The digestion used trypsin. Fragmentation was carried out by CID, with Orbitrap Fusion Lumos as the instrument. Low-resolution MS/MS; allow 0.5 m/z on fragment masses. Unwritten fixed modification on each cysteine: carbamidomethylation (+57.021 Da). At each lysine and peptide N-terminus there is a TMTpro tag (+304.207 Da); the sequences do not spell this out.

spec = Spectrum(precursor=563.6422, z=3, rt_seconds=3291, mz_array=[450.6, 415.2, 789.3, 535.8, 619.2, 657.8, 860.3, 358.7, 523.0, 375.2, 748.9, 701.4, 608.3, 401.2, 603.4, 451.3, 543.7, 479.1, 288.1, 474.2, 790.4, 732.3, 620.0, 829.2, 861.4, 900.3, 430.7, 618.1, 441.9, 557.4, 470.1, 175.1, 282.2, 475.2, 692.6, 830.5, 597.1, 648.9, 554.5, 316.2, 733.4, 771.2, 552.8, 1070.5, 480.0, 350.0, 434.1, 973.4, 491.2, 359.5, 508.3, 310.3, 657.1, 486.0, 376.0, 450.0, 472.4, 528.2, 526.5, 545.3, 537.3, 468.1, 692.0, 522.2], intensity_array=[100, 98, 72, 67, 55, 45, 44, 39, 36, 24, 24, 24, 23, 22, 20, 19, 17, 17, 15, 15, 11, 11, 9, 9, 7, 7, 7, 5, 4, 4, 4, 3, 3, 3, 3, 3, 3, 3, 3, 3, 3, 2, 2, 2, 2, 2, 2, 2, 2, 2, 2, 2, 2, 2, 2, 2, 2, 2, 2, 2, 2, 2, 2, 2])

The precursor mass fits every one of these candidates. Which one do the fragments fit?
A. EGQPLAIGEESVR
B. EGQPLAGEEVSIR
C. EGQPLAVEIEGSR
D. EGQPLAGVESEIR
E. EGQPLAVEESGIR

Option B. b and y ions matched in the spectrum: 13 for A, 17 for B, 12 for C, 14 for D and 13 for E.

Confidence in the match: confident
Fragment matches: 175.1 y1, 288.1 y2, 358.7 b4++, 375.2 y3, 376.0 y3 M+1, 415.2 b5++, 430.7 y8++, 434.1 b1, 450.6 b6++, 474.2 y4, 475.2 y4 M+1, 479.1 b7++, 491.2 b2, 535.8 y10++, 543.7 b8++, 603.4 y5, 608.3 b9++, 619.2 b3, 648.9 b10-H2O++, 657.8 b10++, 701.4 b11++, 732.3 y6, 733.4 y6 M+1, 748.9 b12-H2O++, 789.3 y7, 790.4 y7 M+1, 829.2 b5, 860.3 y8, 861.4 y8 M+1, 900.3 b6, 973.4 y9, 1070.5 y10